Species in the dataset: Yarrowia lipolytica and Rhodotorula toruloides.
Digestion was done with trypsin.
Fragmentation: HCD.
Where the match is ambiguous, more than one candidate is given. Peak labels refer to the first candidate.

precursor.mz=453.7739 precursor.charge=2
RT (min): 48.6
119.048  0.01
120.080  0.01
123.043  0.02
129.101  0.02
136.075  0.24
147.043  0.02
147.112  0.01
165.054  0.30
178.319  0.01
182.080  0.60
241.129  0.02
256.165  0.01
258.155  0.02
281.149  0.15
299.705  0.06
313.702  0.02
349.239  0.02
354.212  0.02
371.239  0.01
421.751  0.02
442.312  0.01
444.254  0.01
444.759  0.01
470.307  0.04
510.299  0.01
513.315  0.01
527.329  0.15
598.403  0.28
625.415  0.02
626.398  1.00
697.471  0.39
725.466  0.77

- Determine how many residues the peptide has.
  Residue count: 8.

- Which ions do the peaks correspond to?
  182.08 [y1] | 281.15 [y2] | 258.16 [b2] | 371.24 [b3] | 470.31 [b4] | 527.33 [b5] | 626.40 [b6] | 313.70 [b6 2+] | 725.47 [b7] | 241.13 [b2-NH3] | 354.21 [b3-NH3] | 510.30 [b5-NH3] | 442.31 [a4] | 598.40 [a6] | 697.47 [a7] | 256.17 [internal-VGV] | 136.08 [Imm-Y]

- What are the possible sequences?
  TRIVGVVY 99%

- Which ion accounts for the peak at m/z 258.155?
  What appears at m/z 258.155 is b2, namely the first 2 residues (TR), charge 1+.

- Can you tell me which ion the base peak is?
  The signal at m/z 626.398 corresponds to b6, namely the first 6 residues (TRIVGV), charge 1+.

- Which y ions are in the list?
  y1 and y2.